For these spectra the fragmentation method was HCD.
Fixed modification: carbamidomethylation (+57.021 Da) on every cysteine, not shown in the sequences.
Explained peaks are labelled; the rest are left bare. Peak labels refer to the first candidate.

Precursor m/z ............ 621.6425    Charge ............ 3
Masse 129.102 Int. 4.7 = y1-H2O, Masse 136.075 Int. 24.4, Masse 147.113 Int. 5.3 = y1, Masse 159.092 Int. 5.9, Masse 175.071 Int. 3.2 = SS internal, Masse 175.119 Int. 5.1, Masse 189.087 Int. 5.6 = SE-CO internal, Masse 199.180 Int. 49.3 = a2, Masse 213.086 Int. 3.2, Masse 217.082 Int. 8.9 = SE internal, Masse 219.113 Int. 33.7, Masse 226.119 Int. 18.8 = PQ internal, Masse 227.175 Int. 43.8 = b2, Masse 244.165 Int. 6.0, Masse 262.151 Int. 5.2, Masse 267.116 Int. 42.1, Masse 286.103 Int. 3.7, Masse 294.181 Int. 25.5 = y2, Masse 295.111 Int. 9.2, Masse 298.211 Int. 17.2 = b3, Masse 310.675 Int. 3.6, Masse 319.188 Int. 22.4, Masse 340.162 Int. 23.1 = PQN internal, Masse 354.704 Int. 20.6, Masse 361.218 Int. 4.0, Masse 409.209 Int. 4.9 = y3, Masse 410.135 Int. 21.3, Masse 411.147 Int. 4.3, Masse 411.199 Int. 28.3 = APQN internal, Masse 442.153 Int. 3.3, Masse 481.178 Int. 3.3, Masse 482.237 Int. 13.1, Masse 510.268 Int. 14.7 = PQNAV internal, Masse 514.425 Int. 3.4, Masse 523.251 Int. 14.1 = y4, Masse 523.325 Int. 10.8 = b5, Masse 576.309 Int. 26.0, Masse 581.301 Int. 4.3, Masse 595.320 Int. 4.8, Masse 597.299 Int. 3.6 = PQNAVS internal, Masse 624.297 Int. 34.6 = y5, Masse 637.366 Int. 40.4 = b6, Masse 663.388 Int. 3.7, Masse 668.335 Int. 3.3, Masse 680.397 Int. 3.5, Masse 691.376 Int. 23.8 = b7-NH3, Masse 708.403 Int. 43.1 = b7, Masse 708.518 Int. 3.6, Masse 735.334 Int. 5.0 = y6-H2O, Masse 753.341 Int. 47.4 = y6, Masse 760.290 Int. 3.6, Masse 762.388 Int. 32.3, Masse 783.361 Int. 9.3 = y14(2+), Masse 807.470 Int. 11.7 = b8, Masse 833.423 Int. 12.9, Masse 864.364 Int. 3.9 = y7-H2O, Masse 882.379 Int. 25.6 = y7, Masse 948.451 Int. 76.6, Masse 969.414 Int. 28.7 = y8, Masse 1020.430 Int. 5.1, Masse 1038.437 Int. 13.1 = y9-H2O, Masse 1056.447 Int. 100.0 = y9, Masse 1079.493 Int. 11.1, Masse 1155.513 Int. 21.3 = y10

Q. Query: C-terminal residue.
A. Lysine, K.

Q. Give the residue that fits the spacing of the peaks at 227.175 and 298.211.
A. Here the gap is 71.036, a match for alanine (A) with its residue mass of 71.037.

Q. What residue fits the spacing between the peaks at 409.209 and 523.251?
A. They sit 114.042 apart, and that matches asparagine (N) (residue mass 114.043).

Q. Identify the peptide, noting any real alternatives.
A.
* LLAPQNAVSSEETNDFK - 0.99

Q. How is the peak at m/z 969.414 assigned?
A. m/z 969.414 corresponds to y8, i.e. the last 8 residues (SEETNDFK), charge 1+.

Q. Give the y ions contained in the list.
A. y1, y2, y3, y4, y5, y6, y7, y8, y9, y10 and y14.